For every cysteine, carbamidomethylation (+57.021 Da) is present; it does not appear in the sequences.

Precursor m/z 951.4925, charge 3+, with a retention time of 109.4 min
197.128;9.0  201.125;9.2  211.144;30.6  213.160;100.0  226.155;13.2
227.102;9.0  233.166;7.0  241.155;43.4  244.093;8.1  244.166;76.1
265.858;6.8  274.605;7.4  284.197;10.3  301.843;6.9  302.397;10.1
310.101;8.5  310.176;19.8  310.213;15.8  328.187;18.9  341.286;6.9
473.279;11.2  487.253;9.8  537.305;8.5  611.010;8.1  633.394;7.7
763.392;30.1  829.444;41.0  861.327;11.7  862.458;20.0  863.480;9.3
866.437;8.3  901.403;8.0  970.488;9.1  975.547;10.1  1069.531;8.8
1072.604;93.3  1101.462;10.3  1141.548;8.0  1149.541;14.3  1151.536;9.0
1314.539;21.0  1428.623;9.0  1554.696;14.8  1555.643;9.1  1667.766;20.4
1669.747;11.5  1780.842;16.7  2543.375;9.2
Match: [+42.0106]-VVSMDENFHPLNELIPLVYIQDPK
Conf.: 40%
Ion assignments: internal PL at 211.144 | a2 at 213.160 | y2-H2O at 226.155 | b2 at 241.155 | internal EN at 244.093 | y2 at 244.166 | b3-H2O at 310.176 | internal PLV at 310.213 | b3 at 328.187 | internal PLVY at 473.279 | y4 at 487.253 | y6 at 763.392 | y7 at 862.458 | y8 at 975.547 | y9 at 1072.604 | b9 at 1101.462 | b13 at 1554.696 | b14 at 1667.766 | b15 at 1780.842

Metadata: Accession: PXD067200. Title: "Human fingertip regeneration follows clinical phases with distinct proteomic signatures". Organism: Homo sapiens. Sample conditions: material: wound fluid; clinical group: fingertip amputation wound; treatment: silicone finger cap. Enzyme: trypsin. For these measurements the instrument was Q Exactive HF.